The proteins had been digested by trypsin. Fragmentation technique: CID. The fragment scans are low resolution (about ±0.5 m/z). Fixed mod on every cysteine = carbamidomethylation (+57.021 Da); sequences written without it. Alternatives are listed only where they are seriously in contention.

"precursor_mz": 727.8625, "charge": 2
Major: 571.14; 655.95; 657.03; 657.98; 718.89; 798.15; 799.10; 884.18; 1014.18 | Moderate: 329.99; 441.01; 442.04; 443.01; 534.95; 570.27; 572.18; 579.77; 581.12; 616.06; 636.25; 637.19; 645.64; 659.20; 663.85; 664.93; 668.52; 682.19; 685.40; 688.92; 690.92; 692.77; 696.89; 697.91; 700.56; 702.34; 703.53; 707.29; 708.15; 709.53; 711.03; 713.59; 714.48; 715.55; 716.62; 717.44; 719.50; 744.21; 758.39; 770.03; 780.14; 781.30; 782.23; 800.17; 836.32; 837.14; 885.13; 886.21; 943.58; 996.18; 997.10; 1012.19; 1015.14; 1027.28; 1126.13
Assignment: SEILQNLSEFQF (confidence 99%)
Modified residues: none
Molecular formula: C66H99N15O22
Theoretical neutral mass: 1453.7089 Da
Precursor mass error: +1.1 ppm
Backbone bonds with an ion: 6 of 11
Observed mass: 1453.710 Da
Stretches of unproven order: S1-I3, S8-E9, F10-F12
Marked peaks: b3 (329.99) | y3 (441.01) | b4 (443.01) | b5 (571.14) | b5 isotope (572.18) | y5 (657.03) | y5 isotope (657.98) | prec-H2O++ (718.89) | y6 (770.03) | b7-H2O (780.14) | b7 (798.15) | b7 isotope (799.10) | y7 (884.18) | b9-H2O (996.18) | y8 (1012.19) | b9 (1014.18) | b9 isotope (1015.14)